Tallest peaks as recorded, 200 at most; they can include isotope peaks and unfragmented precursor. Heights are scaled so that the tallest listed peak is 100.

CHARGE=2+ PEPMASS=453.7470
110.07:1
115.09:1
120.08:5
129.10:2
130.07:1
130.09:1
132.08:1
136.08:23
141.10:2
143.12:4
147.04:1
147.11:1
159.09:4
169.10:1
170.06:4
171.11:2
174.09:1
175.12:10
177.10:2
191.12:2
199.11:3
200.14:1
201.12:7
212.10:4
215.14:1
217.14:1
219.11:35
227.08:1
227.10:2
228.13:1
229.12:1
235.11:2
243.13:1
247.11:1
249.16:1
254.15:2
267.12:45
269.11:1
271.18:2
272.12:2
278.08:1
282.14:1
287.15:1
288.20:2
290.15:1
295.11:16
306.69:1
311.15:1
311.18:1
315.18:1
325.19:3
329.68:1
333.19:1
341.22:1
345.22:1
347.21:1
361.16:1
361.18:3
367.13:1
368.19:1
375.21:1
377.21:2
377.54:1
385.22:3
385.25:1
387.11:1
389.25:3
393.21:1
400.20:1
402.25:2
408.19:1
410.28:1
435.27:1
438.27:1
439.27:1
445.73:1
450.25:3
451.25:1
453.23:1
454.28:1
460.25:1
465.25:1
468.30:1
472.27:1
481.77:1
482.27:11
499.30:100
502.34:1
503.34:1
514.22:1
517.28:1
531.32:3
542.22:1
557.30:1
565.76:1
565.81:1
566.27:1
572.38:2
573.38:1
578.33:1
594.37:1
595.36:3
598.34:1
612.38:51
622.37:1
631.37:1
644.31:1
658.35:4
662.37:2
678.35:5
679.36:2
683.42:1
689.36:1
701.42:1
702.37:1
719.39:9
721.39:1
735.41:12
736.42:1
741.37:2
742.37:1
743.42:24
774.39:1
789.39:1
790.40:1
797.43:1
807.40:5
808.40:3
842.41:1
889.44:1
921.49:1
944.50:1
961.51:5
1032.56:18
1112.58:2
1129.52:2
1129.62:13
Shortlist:
  YMIPNIR	0.99
Mods: none
Elemental formula: C41H67N11O10S
Error: +0.2 ppm
Bonds covered: 6 of 6
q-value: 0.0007
Precursor neutral mass: 905.479 Da
Peptide ends: one end was not made by the enzyme
Residues whose order the peaks leave open: none
Interpreted peaks:
m/z 499.30: y4
m/z 612.38: y5
m/z 267.12: a2
m/z 743.42: y6
m/z 136.08: imm. Y
m/z 295.11: b2
m/z 482.27: y4-NH3
m/z 175.12: y1
m/z 212.10: internal PN
m/z 595.36: y5-NH3
m/z 385.22: y3-NH3
m/z 325.19: internal IPN
m/z 402.25: y3
m/z 288.20: y2
m/z 271.18: y2-NH3
m/z 228.13: internal NI
m/z 200.14: internal NI-CO
m/z 306.69: y5++
m/z 408.19: b3

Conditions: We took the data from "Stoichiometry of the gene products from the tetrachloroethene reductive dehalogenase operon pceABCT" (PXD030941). Digested with trypsin. The experiment used Orbitrap Exploris 480 as its mass spectrometer.